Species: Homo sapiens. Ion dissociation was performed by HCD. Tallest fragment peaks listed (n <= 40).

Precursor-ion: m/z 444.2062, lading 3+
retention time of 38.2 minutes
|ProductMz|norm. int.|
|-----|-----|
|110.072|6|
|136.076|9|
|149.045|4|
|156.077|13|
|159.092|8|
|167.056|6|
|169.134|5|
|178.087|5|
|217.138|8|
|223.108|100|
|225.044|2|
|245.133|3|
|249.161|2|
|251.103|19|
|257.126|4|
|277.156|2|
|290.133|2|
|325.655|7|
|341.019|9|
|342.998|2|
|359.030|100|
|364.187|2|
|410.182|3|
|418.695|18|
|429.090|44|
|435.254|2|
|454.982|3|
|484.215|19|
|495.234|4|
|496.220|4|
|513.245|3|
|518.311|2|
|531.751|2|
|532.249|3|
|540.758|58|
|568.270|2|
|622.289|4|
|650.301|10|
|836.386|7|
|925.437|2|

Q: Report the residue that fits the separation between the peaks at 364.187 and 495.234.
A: With a residue mass of 131.040, methionine (M) matches the gap of 131.047.

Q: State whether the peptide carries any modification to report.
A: No modification to report.

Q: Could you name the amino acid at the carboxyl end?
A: It is histidine (H).

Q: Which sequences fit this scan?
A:
  SYLMWHQQTH [0.99]

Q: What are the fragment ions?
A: 223.11 = a2, 540.76 = y8++, 484.22 = y7++, 251.10 = b2, 418.70 = y6++, 156.08 = y1, 650.30 = y5, 136.08 = imm Y, 217.14 = int. LM-CO, 159.09 = imm W, 325.66 = y5++, 836.39 = y6, 110.07 = imm H, 257.13 = y2, 622.29 = y9++, 496.22 = y4-NH3, 495.23 = b4, 513.25 = y4, 410.18 = y6-NH3++, 245.13 = int. LM, 532.25 = y8-NH3++, 364.19 = b3, 531.75 = y8-H2O++, 249.16 = int. YL-CO, 568.27 = int. LMWH, 277.16 = int. YL

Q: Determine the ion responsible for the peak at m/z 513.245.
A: The peak at m/z 513.245 is assigned to y4, which represents the last 4 residues (QQTH), charge 1+.

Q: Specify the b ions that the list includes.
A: b2, b3 and b4.

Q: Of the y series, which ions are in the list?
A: y1, y2, y4, y5, y6, y7, y8 and y9.

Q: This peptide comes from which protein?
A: Zinc finger protein 805 (ZNF805, Q5CZA5), residues 356 to 365 (not unique: other genes encoding it, 1).